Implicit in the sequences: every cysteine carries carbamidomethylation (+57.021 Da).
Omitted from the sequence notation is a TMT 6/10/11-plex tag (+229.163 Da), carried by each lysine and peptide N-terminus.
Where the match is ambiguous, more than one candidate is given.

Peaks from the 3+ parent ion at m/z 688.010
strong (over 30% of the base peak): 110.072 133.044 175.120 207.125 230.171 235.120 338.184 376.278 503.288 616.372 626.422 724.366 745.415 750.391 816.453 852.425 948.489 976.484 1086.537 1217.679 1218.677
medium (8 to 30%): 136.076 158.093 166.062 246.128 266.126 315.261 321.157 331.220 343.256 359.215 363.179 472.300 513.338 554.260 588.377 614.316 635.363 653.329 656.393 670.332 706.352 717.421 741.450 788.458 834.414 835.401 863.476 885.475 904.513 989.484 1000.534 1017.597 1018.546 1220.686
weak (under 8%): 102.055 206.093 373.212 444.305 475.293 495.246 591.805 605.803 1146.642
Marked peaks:
175.120: y1 +R
338.184: y2 +Y
554.260: y4 +SE
653.329: y5 +V
724.366: y6 +A
852.425: y7 +Q
989.484: y8 +H
495.246: y8^2
1086.537: y9 +P
343.256: b1 +L
503.288: b2 +C
616.372: b3 +I
745.415: b4 +E
816.453: b5 +A
976.484: b6 +C
605.803: b8^2 +PH
158.093: y1-NH3
321.157: y2-NH3
706.352: y6-H2O
834.414: y7-H2O
835.401: y7-NH3
315.261: a1
475.293: a2
588.377: a3
717.421: a4
788.458: a5
948.489: a6
207.125: internal PH-CO
235.120: internal PH
266.126: internal HQ
363.179: internal PHQ
102.055: imm. E
110.072: imm. H
133.044: imm. C(cam)
136.076: imm. Y
230.171: cleaved tag
Interpretation: LCIEACPHQAVSEYR [99%]
Modifications: only the fixed ones
Formula: C85[13C]4H141N24[15N]O27S2
Theoretical neutral mass: 2060.9975 Da
Bond coverage: 13 of 14
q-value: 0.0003
Protein match: Ferredoxin (Dhaf_3403, B8FPI9)
Order not shown by the fragments: S12-E13

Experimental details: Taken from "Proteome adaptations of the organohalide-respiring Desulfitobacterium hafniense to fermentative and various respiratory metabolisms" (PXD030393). Species: Desulfitobacterium hafniense DCB-2. The sample: strain: DCB-2; material: cells; extract: OFF-Gel peptide fraction; fraction: 05. The sample was digested using trypsin. MS instrument: Orbitrap Fusion Lumos | fragmentation: HCD.